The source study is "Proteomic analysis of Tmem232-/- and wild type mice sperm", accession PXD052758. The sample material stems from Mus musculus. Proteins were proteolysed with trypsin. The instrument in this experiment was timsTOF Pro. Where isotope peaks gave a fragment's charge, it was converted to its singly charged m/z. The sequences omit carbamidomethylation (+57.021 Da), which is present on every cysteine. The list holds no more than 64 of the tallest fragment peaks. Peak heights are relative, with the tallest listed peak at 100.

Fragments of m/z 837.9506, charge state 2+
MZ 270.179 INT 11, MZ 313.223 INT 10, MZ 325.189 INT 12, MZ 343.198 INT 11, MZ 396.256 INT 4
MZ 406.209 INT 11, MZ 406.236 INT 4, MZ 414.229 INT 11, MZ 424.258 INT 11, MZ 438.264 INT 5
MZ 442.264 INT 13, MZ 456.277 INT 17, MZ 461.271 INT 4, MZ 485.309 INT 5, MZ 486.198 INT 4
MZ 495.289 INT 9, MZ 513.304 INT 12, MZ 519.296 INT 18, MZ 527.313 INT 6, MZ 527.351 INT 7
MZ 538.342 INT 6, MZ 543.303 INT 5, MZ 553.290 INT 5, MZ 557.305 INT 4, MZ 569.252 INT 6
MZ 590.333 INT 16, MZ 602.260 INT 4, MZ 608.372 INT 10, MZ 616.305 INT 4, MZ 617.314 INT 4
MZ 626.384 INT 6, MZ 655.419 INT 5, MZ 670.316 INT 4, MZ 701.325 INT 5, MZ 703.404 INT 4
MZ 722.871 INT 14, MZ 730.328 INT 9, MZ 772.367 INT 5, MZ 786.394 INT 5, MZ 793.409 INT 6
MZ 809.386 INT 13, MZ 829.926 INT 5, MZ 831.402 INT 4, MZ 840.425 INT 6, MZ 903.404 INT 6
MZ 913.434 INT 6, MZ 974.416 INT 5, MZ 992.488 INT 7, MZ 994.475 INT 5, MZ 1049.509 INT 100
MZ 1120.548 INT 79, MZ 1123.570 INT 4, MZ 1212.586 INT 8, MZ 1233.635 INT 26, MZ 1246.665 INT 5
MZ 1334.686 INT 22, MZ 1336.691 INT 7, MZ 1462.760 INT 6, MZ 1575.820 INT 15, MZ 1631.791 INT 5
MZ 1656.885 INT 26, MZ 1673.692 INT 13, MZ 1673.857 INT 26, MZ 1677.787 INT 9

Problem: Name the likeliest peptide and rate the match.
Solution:
1) VLGATLAGCELALGMAK [99%]

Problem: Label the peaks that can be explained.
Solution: 406.209 (y4), 519.296 (y5), 590.333 (y6), 703.404 (y7), 992.488 (y9), 1049.509 (y10), 1120.548 (y11), 1233.635 (y12), 617.314 (y12++), 1334.686 (y13), 1462.760 (y15), 1575.820 (y16), 270.179 (b3), 442.264 (b5), 626.384 (b7), 722.871 (y15-H2O++), 424.258 (b5-H2O), 608.372 (b7-H2O), 343.198 (int(LGAT))

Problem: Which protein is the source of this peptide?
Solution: Perilipin-1 (Plin1, Q8CGN5), residues 142 to 158.